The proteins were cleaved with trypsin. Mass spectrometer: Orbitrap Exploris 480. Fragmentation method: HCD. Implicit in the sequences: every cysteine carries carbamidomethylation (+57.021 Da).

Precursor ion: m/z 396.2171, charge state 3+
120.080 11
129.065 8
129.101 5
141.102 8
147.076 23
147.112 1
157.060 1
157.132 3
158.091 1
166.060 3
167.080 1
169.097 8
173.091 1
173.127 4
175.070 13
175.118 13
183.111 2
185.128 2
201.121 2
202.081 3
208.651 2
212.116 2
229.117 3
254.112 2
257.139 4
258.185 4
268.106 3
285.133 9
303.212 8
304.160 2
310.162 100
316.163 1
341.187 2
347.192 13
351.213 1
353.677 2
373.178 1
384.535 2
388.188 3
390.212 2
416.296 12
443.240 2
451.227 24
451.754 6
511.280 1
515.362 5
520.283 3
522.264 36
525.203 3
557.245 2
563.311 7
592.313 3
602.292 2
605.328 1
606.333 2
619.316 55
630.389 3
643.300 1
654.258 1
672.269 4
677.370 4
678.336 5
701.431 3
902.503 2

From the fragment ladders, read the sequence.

Converting the precursor at m/z 396.2171 (3+) to neutral mass gives 1185.629 Da.

y-ion ladder, read starting at the C-terminus, from H2O plus a proton (19.018):
y1 175.118: +156.100 = R
y2 303.212: +128.094 = K
y3 416.296: +113.084 = L/I
y4 515.362: +99.066 = V
y5 630.389: +115.027 = D
y6 701.431: +71.042 = A
y8 902.503: +201.072 = possibly N + S (order not shown)
Step from the final y ion to the whole peptide (MH+): 284.13 = possibly F + H (order not shown)

From the N-terminus, the b series, with one proton (1.007) as its origin:
b2 285.133: +284.126 = possibly F + H (order not shown)
b ion 557.245: +272.112 = residues not identified by this step
b ion 672.269: +115.024 = D

These steps get as far as [gap 284.126][gap 201.072]ADVLKR, leaving the gaps open. I and L are not distinguished.

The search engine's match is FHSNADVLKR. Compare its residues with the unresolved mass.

FH accounts for the 284.126 gap (calc. 284.127).
SN accounts for the 201.072 gap (calc. 201.075).
The whole peptide comes to 1185.625 Da, against 1185.629 measured.

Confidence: 99%
Matched peaks:
  175.118 y(1)
  347.192 y(9)+++
  416.296 y(3)
  120.080 imm. F
  285.133 b(2)
  303.212 y(2)
  451.754 y(8)++
  515.362 y(4)
  258.185 y(4)++
  672.269 b(6)
  257.139 a(2)
  630.389 y(5)
  701.431 y(6)
  520.283 y(9)++
  443.240 y(8)-NH3++
  390.212 precursor-H2O+++
  557.245 b(5)
  208.651 y(3)++
  902.503 y(8)
  351.213 y(6)++
  511.280 y(9)-H2O++
  158.091 y(1)-NH3
  654.258 b(6)-H2O